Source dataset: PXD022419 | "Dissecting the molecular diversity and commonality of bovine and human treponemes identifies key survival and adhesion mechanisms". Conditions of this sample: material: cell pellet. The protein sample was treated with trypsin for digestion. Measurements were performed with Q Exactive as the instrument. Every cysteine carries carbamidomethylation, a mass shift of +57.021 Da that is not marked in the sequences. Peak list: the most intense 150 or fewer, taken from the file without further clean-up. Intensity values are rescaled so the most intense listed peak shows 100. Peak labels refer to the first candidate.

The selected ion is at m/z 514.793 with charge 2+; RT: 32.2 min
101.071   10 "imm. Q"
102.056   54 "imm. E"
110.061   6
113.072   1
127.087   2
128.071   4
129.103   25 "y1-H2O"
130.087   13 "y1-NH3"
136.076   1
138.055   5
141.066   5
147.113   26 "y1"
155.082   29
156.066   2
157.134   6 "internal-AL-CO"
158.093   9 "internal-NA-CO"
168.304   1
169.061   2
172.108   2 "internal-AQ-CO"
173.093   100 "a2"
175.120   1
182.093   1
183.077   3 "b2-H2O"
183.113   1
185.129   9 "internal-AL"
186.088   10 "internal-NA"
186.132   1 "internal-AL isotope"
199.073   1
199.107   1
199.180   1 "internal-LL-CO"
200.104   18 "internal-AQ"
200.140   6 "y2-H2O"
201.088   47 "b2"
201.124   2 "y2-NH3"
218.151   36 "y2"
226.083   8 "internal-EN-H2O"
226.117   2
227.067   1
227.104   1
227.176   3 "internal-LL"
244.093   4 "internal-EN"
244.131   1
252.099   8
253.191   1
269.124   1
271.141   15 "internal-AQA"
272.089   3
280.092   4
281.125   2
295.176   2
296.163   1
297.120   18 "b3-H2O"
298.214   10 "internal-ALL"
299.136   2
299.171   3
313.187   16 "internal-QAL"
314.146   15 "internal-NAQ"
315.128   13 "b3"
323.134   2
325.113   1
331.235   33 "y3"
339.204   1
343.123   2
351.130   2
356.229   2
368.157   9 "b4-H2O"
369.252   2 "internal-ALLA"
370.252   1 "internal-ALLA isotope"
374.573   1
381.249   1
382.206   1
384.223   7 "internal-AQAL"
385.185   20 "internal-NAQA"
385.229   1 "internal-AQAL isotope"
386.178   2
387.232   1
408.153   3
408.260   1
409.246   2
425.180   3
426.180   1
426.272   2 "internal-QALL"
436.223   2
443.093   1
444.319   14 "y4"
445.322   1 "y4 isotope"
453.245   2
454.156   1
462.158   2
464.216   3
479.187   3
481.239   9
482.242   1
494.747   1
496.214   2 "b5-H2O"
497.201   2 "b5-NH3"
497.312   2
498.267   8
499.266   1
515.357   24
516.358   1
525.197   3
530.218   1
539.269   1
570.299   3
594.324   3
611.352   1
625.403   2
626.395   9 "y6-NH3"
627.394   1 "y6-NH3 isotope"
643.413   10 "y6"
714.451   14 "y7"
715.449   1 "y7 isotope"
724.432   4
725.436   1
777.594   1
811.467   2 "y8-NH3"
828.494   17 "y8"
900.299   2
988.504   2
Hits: {"AENAQALLAK": "99%"}
PTMs: none
Theoretical neutral mass: 1027.5662 Da
Share of listed intensity explained: 76%
Bond coverage: 7 of 9
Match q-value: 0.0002
Source protein: Triosephosphate isomerase (tpiA, A0A0B7GU76)
Order not shown by the fragments: A1-E2, Q5-A6